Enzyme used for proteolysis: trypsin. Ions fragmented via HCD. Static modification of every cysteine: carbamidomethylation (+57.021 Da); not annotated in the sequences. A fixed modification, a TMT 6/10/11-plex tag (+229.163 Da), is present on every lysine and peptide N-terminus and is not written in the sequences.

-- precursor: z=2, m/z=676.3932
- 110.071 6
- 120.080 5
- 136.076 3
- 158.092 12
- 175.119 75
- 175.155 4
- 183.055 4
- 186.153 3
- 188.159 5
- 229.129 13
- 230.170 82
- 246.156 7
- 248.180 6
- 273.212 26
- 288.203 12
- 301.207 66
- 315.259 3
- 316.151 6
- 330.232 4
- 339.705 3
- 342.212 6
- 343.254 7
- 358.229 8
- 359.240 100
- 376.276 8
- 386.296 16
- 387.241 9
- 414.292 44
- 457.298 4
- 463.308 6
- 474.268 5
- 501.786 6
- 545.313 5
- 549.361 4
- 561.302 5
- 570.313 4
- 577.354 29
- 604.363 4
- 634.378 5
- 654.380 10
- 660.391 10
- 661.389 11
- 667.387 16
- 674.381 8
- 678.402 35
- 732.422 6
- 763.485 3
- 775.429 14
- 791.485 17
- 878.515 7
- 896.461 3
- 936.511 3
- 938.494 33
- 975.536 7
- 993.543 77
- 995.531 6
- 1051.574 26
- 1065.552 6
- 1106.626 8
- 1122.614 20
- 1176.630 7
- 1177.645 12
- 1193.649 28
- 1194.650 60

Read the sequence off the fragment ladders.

At charge 2+, a precursor m/z of 676.3932 gives a neutral mass of 1350.772 Da.

Starting from water plus a proton (19.018), the y series reads from the C-terminus:
y1 175.119: +156.101 = R
y2 246.156: +71.037 = A
y3 359.240: +113.084 = L/I
y4 474.268: +115.028 = D
y5 561.302: +87.034 = S
y6 674.381: +113.079 = L/I
y7 775.429: +101.048 = T
y8 938.494: +163.065 = Y
y9 1051.574: +113.080 = L/I
The gap from the last y ion to the whole peptide (MH+) is 300.21, which corresponds to A with the terminal +229.16

With a proton (1.007) as the starting point, the b ladder from the N-terminus reads:
b1 301.207: +300.200 = A with the terminal +229.16
b2 414.292: +113.085 = L/I
b3 577.354: +163.062 = Y
b4 678.402: +101.048 = T
b5 791.485: +113.083 = L/I
b6 878.515: +87.030 = S
b7 993.543: +115.028 = D
b8 1106.626: +113.083 = L/I
Last b ion to whole peptide (MH+, less water): 227.14 = a gap consistent with A + R, or L/I + N, or Q + V

Spectrum assigned to AIYTLSDLAR (calc. 1350.771 Da). The steps do not tell L from I, so the letters chosen there are not shown by the ladders.

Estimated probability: 99%
Ions assigned: 136.08 (immonium Y), 158.09 (y1-NH3), 175.12 (y1), 229.13 (y2-NH3), 230.17 (tag ion), 246.16 (y2), 273.21 (a1), 301.21 (b1), 316.15 (int LSD), 342.21 (y3-NH3), 359.24 (y3), 386.30 (a2), 414.29 (b2), 474.27 (y4), 549.36 (a3), 561.30 (y5), 577.35 (b3), 660.39 (b4-H2O), 667.39 (p-H2O^2+), 674.38 (y6), 678.40 (b4), 763.49 (a5), 775.43 (y7), 791.49 (b5), 878.52 (b6), 938.49 (y8), 975.54 (b7-H2O), 993.54 (b7), 1051.57 (y9), 1106.63 (b8)
Probable co-eluting peptide: QVFGAFGEIR/2 at m/z 676.88, with 288.20 (y2), 457.30 (b2), 604.36 (b3), 661.39 (b4), 732.42 (b5), 896.46 (y8), 936.51 (b7), 995.53 (y9), 1065.55 (b8)